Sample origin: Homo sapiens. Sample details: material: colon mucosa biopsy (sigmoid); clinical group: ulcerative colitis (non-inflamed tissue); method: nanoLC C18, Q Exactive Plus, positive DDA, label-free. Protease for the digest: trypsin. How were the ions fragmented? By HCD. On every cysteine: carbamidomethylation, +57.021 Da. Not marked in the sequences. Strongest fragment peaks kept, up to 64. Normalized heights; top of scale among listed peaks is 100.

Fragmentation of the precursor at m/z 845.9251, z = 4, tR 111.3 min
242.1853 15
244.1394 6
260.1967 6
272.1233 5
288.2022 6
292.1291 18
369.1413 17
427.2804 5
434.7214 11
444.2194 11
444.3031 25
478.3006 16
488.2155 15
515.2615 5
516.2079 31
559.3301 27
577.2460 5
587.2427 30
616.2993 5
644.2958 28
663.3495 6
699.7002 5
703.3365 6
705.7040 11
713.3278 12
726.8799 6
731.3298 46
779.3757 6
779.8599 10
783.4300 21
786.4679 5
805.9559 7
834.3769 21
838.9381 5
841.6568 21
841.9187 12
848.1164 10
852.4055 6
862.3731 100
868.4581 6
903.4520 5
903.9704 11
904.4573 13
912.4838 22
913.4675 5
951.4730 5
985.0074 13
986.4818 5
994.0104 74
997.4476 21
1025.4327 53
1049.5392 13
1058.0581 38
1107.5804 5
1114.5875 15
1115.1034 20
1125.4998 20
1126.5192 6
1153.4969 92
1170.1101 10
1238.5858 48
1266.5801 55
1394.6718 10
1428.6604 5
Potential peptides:
1. SRAEAESMYQIKYEELQSLAGKHGDDLRR (0.99)
Mods: none
Formula: C143H230N44O49S
Theoretical neutral mass: 3379.6579 Da
Error: +4.0 ppm
Intensity explained: 77%
Cleavages seen: 16 of 28
Species: Homo sapiens
Observed mass: 3379.671 Da
Order taken from the database: S1-R2, A3-E4, Q17-K22, H23-D25, L27-R29
Fragment assignments:
242.1853  internal IK
244.1394  b2
272.1233  internal AEA
292.1291  internal YQ
427.2804  y3-NH3
434.7214  y7 2+
444.2194  b4
444.3031  y3
515.2615  b5
559.3301  y4
577.2460  b10 2+
644.2958  b6
703.3365  a7
705.7040  y18 3+
713.3278  b7-H2O
726.8799  y13 2+
731.3298  b7
779.3757  b13 2+
783.4300  y14 2+
834.3769  a8
838.9381  y15-H2O 2+
841.6568  precursor-NH3 4+
862.3731  b8
903.4520  y16-H2O 2+
903.9704  y16-NH3 2+
912.4838  y16 2+
985.0074  y17-H2O 2+
994.0104  y17 2+
1025.4327  b9
1049.5392  y18-NH3 2+
1058.0581  y18 2+
1107.5804  y10-NH3
1114.5875  y19 2+
1125.4998  a10
1153.4969  b10
1170.1101  y20-NH3 2+
1238.5858  a11
1266.5801  b11
1394.6718  b12